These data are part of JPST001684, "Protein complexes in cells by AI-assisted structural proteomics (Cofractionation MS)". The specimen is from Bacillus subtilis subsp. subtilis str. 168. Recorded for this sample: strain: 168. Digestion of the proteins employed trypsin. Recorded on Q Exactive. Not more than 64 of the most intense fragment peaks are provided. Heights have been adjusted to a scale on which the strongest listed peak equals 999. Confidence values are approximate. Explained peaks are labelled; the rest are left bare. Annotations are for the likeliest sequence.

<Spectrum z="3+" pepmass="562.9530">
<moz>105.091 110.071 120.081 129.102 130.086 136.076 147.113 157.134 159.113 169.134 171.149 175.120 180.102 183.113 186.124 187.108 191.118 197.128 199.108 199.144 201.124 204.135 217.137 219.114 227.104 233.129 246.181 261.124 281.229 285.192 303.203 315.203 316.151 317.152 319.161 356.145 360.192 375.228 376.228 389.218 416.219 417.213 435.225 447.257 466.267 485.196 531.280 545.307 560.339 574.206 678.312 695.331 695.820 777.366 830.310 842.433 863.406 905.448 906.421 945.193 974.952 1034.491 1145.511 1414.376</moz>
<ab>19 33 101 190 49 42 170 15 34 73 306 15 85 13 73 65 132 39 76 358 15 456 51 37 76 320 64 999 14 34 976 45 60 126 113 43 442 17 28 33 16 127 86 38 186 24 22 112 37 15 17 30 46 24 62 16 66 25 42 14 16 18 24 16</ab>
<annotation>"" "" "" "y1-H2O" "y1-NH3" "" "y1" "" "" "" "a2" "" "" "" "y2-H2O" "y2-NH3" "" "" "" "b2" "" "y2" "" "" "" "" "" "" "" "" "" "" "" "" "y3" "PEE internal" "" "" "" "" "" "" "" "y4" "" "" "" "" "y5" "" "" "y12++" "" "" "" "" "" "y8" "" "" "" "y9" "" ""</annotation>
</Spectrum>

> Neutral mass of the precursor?
The neutral mass is 1685.837 Da, from (m/z − 1.00728) × 3.

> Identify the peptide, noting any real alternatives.
1. VVVPEEEETDIKN[Deamidated]GK (0.99)

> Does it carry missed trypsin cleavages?
1, C-terminal to K12.

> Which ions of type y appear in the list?
y1, y2, y3, y4, y5, y8, y9 and y12.